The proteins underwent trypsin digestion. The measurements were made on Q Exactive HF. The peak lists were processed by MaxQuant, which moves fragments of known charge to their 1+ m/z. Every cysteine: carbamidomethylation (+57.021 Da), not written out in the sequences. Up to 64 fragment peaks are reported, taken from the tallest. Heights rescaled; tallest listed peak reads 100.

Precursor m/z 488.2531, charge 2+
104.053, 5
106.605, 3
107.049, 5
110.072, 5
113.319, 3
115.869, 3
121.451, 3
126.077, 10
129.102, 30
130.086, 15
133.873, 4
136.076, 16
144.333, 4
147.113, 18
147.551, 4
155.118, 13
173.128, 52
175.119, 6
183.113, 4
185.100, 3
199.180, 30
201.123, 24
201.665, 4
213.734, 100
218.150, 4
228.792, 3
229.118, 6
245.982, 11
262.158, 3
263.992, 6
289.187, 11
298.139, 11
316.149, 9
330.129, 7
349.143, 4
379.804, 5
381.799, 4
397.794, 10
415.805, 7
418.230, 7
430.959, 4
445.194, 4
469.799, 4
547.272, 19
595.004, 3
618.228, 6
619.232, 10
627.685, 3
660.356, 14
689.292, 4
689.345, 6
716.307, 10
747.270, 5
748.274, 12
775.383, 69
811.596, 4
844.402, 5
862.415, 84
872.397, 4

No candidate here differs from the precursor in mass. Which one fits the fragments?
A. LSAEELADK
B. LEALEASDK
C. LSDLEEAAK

Final answer: C, LSDLEEAAK. A count of matched b and y ions gives 4 for A, 2 for B and 10 for C.

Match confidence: 99%
Fragment ions:
862.415 → y8
775.383 → y7
173.128 → a2
129.102 → y1-H2O
201.123 → b2
547.272 → y5
147.113 → y1
130.086 → y1-NH3
660.356 → y6
298.139 → b3-H2O
289.187 → y3
316.149 → b3
418.230 → y4
330.129 → internal EEA
229.118 → internal DL
844.402 → y8-H2O
218.150 → y2
183.113 → b2-H2O
445.194 → internal SDLE